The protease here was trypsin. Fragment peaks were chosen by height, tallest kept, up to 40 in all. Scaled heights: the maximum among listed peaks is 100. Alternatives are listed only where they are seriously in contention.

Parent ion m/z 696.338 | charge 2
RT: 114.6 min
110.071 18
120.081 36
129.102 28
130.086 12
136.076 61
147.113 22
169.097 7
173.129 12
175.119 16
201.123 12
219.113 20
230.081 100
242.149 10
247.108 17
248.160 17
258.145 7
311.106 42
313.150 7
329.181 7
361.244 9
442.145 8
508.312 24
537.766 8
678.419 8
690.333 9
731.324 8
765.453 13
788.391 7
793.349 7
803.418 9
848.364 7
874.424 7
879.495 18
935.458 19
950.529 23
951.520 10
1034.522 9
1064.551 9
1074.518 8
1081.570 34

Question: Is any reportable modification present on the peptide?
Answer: Yes. To report: oxidation on M2.

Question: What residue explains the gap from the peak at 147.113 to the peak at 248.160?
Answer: The two peaks differ by 101.047; this matches threonine (T), residue mass 101.048.

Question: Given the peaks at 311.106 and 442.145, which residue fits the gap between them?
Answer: Peak-to-peak difference 131.039; matches methionine (M), residue mass 131.040.

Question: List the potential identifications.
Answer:
* YM[Oxidation]MANSGIFLTK - very strong

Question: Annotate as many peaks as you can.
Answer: 120.081 imm(F); 129.102 y1-H2O+; 130.086 y1-NH3+; 136.076 imm(Y); 147.113 y1+; 247.108 b2-CH4SO+; 248.160 y2+; 258.145 SGI internal; 311.106 b2+; 361.244 y3+; 442.145 b3+; 508.312 y4+; 678.419 y6+; 765.453 y7+; 879.495 y8+; 950.529 y9+; 1064.551 y10-NH3+; 1081.570 y10+

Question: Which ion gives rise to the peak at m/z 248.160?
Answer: Identity of m/z 248.160: y2+ - the last 2 residues (TK), charge 1+.

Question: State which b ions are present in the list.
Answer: b2 and b3.

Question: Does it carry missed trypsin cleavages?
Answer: None were missed.